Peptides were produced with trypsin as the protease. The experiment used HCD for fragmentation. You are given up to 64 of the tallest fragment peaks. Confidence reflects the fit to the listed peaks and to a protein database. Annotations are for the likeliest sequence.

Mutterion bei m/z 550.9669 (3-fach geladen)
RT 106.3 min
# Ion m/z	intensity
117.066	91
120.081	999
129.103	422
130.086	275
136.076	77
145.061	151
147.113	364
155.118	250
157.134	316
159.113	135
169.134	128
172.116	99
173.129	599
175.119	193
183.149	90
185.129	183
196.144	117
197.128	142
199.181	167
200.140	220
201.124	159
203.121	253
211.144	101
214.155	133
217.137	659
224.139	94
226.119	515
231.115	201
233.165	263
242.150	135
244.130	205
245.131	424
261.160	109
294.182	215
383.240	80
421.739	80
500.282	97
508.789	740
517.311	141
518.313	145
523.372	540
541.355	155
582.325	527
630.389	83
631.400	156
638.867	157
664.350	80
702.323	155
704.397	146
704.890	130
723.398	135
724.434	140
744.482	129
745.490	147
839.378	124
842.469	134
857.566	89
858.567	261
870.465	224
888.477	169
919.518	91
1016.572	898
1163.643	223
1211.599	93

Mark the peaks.
immonium F = 120.081, y8+ = 1016.572, y8++ = 508.789, y9++ = 582.325, b3-H2O+ = 226.119, y1-H2O+ = 129.103, y1+ = 147.113, y1-NH3+ = 130.086, y9+ = 1163.643, y2+ = 294.182, b3+ = 244.130, y10++ = 638.867, b2+ = 145.061, internal-PVRPC(+57.02)L = 723.398, y8-NH3++ = 500.282, y7+ = 919.518, a2+ = 117.066, y5+ = 664.350

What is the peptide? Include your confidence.
- GSVMLFPVRPC(+57.02)LFK | confident

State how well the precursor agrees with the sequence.
Using the theoretical m/z of 550.9668, one obtains an error of +0.2 ppm.

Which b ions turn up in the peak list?
b2 and b3.

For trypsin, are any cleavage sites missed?
Count: 0.

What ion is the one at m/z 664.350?
m/z: 664.350 | Ion: y5+ | Description: the last 5 residues (PCLFK), charge 1+